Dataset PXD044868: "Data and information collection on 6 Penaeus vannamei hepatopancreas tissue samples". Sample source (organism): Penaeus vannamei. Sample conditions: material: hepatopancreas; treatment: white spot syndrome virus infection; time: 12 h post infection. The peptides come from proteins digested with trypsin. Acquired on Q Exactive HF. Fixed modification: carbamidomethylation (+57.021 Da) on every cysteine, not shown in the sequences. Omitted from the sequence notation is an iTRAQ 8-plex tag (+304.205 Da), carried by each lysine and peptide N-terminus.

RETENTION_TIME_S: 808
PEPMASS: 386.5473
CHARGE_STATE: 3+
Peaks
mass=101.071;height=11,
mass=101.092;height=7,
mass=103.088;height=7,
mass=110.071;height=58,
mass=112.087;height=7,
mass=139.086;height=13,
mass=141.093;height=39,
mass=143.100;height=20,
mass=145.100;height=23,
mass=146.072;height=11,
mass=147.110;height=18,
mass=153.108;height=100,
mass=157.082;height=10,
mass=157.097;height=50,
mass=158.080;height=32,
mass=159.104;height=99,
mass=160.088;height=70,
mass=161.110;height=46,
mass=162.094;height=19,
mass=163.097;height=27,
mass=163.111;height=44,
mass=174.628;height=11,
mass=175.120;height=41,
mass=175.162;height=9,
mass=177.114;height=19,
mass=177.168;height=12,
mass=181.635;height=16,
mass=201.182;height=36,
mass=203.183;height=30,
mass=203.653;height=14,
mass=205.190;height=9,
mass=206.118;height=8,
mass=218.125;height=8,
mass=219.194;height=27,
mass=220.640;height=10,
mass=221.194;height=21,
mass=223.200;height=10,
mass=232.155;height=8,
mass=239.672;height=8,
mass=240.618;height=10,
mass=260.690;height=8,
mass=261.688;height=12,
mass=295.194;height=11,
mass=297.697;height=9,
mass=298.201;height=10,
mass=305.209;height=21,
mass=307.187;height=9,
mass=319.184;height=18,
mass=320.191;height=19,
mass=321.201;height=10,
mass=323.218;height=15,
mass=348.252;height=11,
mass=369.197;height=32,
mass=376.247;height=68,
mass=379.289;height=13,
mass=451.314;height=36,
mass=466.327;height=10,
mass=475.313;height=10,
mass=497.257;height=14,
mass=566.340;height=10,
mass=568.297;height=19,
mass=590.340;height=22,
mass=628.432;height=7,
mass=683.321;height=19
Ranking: {"AVDAQGHR": "secure, 98%"}
PTMs: only the fixed ones
Chemical formula: C41[13C]7H80N17[15N]O15
Error: -4.7 ppm
Matched intensity: 24%
Bonds covered: 6 of 7
Measured neutral mass: 1156.620 Da
Stretches of unproven order: G6-H7
Ion assignments: 101.07: imm. Q, 110.07: imm. H, 112.09: imm. R-NH3, 175.12: y1, 240.62: y4-NH3++, 305.21: cleaved tag, 348.25: a1, 369.20: y3, 376.25: b1, 475.31: b2, 497.26: y4, 568.30: y5, 590.34: b3, 683.32: y6